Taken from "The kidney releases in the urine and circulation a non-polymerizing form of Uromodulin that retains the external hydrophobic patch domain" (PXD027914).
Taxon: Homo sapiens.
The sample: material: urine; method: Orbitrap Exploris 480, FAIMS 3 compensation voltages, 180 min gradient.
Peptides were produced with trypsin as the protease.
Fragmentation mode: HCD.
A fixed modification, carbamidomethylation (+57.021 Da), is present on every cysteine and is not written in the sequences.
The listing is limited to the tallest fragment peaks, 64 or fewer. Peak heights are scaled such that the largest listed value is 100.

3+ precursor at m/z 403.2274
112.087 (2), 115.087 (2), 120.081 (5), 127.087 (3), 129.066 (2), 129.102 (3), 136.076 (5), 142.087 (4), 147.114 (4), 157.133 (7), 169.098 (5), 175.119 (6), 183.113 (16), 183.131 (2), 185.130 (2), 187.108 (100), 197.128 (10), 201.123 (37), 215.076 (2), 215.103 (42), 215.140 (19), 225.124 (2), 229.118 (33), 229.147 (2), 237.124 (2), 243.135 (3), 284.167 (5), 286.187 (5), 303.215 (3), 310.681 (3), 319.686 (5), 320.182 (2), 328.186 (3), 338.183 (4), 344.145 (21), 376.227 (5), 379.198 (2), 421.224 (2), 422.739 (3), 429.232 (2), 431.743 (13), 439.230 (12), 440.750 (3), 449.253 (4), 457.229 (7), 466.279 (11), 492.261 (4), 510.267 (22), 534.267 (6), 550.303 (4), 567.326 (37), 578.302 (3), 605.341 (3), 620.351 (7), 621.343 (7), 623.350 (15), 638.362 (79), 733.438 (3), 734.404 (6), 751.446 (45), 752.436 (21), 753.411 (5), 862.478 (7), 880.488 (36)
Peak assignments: 147.114: y1 +K, 303.215: y2 +R, 466.279: y3 +Y, 567.326: y4 +T, 284.167: y4++, 638.362: y5 +A, 319.686: y5++, 751.446: y6 +I, 376.227: y6++, 880.488: y7 +E, 440.750: y7++, 229.118: b2 +LD, 328.186: b3 +V, 457.229: b4 +E, 129.102: y1-H2O, 286.187: y2-NH3, 449.253: y3-NH3, 550.303: y4-NH3, 620.351: y5-H2O, 621.343: y5-NH3, 310.681: y5-H2O++, 733.438: y6-H2O, 862.478: y7-H2O, 431.743: y7-H2O++, 623.350: b6-H2O, 201.123: a2, 429.232: a4, 157.133: internal IA-CO, 185.130: internal IA, 187.108: internal DV-CO, 215.103: internal DV, 215.140: internal EI-CO, 225.124: internal EI-H2O, 243.135: internal EI, 344.145: internal DVE, 492.261: internal ATYR, 112.087: immonium R-NH3, 136.076: immonium Y
Top candidate: LDVEIATYRK 99%
Molecular formula: C54H90N14O17
Precursor mass error: -0.4 ppm
Cleavages seen: 8 of 9
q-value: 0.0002
Measured neutral mass: 1206.660 Da
Specificity: one end was not made by the enzyme
Order not shown by the fragments: L1-D2